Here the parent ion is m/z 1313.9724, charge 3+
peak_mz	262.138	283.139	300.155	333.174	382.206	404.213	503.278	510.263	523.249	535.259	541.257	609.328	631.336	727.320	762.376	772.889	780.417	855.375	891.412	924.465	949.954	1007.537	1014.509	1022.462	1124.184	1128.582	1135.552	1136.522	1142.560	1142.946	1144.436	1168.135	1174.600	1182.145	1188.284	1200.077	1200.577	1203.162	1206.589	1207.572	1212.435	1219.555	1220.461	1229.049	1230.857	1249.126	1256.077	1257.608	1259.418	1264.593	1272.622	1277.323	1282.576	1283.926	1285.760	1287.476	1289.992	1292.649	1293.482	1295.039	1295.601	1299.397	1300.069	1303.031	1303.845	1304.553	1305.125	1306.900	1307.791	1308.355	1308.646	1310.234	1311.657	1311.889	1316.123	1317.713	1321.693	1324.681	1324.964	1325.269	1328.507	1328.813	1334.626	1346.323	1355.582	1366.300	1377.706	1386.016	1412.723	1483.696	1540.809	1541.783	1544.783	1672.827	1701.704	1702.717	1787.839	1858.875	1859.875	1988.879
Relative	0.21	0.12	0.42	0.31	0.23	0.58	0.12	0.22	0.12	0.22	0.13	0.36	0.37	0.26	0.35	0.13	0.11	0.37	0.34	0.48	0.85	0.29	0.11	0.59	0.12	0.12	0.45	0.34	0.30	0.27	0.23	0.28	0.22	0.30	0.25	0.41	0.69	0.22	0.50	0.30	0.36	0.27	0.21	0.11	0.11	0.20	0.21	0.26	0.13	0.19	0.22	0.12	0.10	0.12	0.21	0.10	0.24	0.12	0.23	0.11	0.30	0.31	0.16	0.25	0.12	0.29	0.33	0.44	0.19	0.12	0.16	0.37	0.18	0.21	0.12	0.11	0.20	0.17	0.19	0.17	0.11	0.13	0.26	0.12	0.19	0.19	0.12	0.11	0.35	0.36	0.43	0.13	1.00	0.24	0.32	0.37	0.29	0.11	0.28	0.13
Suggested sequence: AIDVPGQVQVYELQ[Deamidated]PSNLEADQPLQAIMEMGAVAADK (confidence 50%) / AIDVPGQVQVYELQPSN[Deamidated]LEADQPLQAIMEMGAVAADK (confidence 25%) / AIDVPGQVQVYELQPSNLEADQPLQAIMEMGAVAADK isolated at M+1 (confidence 20%)
Source protein: BAG family molecular chaperone regulator 3 (BAG3, O95817); Location: 498-534; Neutral mass: 3938.895 Da
Peak annotations, assuming the first: {"y15": 1544.783, "y23^2+ isotope": 1200.577, "y10": 1022.462, "y4": 404.213, "y12": 1206.589, "y11": 1135.552, "b3": 300.155, "y23^2+": 1200.077, "y7": 631.336, "internal PGQVQV": 609.328, "y8": 762.376, "b13": 1412.723, "y9": 891.412, "y3": 333.174, "y22-18^2+": 1142.560, "y17": 1787.839, "b10": 1007.537, "y13": 1334.626, "y16": 1672.827, "internal VPGQ": 382.206, "internal PGQVQ": 510.263, "y24-17^2+": 1256.077, "y2": 262.138, "y24^2+": 1264.593, "internal PSNLE": 541.257, "y15^2+": 772.889, "b14": 1541.783, "internal PGQ": 283.139, "y5": 503.278, "b8": 780.417, "y18": 1858.875}

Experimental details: Biological source: Homo sapiens. Experimental condition: material: cell lysate tryptic digest; method: 1D RP UHPLC-MS/MS, 360 min gradient. Digest: trypsin. The fragments were produced by HCD.